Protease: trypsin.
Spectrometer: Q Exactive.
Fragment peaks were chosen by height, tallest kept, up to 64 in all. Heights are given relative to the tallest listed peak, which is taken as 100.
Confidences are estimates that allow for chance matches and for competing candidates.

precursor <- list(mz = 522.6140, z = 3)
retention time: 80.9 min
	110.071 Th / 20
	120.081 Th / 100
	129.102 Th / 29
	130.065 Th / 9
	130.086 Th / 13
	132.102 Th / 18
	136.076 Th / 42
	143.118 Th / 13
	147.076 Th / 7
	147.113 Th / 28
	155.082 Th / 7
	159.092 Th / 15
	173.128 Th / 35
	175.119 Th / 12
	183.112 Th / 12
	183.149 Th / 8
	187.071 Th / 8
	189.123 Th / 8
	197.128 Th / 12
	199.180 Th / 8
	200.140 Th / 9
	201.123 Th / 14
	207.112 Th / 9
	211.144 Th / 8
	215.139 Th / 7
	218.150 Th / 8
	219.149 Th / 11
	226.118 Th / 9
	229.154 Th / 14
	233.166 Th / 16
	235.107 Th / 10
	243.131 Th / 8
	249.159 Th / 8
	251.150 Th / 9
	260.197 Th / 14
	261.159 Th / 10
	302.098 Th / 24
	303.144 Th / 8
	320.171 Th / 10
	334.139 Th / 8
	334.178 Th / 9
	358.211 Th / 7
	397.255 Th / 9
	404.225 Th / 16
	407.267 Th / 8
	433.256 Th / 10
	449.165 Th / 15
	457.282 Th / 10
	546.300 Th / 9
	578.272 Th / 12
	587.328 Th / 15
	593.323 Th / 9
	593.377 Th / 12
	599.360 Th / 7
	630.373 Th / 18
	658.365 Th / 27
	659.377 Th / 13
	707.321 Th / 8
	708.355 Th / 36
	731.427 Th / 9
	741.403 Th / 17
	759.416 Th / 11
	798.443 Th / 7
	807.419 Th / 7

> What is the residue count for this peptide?
The peptide is 14 residues long.

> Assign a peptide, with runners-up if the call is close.
#1 YRLPGATVDGEFIK, 0.99

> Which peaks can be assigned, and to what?
y1 at 147.113 | y2 at 260.197 | y3 at 407.267 | y5 at 593.323 | y6 at 708.355 | y7 at 807.419 | b2 at 320.171 | b3 at 433.256 | b5 at 587.328 | b6 at 658.365 | b7 at 759.416 | y1-H2O at 129.102 | y1-NH3 at 130.086 | b2-NH3 at 303.144 | b7-H2O at 741.403 | a6 at 630.373 | internal PGA at 226.118 | internal DGE at 302.098 | internal GEF at 334.139 | internal DGEF at 449.165 | imm(F) at 120.081 | imm(Y) at 136.076